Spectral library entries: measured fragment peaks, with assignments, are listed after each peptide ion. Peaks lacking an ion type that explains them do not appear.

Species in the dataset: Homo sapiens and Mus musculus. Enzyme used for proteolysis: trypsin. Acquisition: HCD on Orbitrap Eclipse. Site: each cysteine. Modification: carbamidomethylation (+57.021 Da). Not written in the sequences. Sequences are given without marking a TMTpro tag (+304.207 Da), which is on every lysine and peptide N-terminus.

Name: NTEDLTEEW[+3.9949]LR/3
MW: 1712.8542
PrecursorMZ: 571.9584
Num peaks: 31
158.092 5 y1-NH3
175.119 30 y1
203.103 10 int(TE-CO)
213.087 5 int(TE-H2O)
231.098 12 int(TE)
271.177 5 y2-NH3
288.203 11 y2
305.215 12 intact tag
391.263 5 a1
419.258 42 b1
461.251 22 y3-NH3
478.277 19 y3
492.311 10 a2
502.295 14 b2-H2O
503.278 5 b2-NH3
520.305 40 b2
589.310 6 y4-H2O
607.320 41 y4
621.350 5 a3
649.348 19 b3
718.352 9 y5-H2O
736.363 48 y5
746.362 5 b4-H2O
764.374 100 b4
819.399 5 y6-H2O
837.409 60 y6
877.457 7 b5
932.486 5 y7-H2O
950.494 12 y7
1047.509 4 y8-H2O
1065.520 17 y8
Match probability: 90%

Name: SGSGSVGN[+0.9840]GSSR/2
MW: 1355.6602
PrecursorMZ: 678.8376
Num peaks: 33
145.061 1 int(GS)
158.092 5 y1-NH3
175.119 8 y1
245.124 5 y2-NH3
262.151 3 y2
305.215 2 intact tag
332.156 2 y3-NH3
349.183 1 y3
364.251 1 a1
388.194 5 y4-H2O
389.178 4 y4-NH3
392.246 5 b1
406.204 100 y4
449.267 2 b2
503.221 8 y5-H2O
504.205 4 y5-NH3
508.305 2 a3
521.232 8 y5
536.299 2 b3
561.226 4 y6-NH3
578.253 3 y6
593.322 3 b4
662.343 2 b5-H2O
669.832 2 p-H2O 2+
751.425 2 a6
761.411 2 b6-H2O
764.354 2 y8
779.421 5 b6
821.375 2 y9
836.441 3 b7
908.407 2 y10
951.469 8 b8
965.429 4 y11
Match probability: 99%

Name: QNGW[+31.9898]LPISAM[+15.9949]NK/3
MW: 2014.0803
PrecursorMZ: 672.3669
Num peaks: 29
183.149 31 int(LP-CO)
201.123 2 int(IS)
211.144 8 int(LP)
280.166 12 int(PIS-H2O)
298.176 7 int(PIS)
305.215 21 intact tag
324.704 2 y3-CH4SO 2+
348.189 3 y3-NH3 2+
356.703 3 y3 2+
405.279 3 a1
433.273 22 b1
451.320 39 y1
547.316 10 b2
548.336 4 y2-NH3
565.363 35 y2
604.337 19 b3
648.400 15 y3-CH4SO
712.398 6 y3
719.437 11 y4-CH4SO
783.435 5 y4
794.411 18 a4
805.380 5 b4-NH3
806.469 21 y5-CH4SO
822.406 100 b4
870.466 10 y5
907.494 23 a5
919.552 2 y6-CH4SO
935.489 45 b5
1016.604 5 y7-CH4SO
Match probability: 90%

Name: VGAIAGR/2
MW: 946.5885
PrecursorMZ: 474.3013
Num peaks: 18
158.092 13 y1-NH3
175.119 88 y1
242.150 24 int(GAI)
286.151 39 y3-NH3
303.178 16 y3
305.215 10 intact tag
376.288 9 a1
399.235 13 y4-NH3
404.283 18 b1
416.262 6 y4
461.304 38 b2
487.299 8 y5
504.346 24 a3
527.294 11 y6-NH3
532.342 100 b3
544.320 18 y6
617.431 11 a4
645.426 28 b4
Match probability: 95%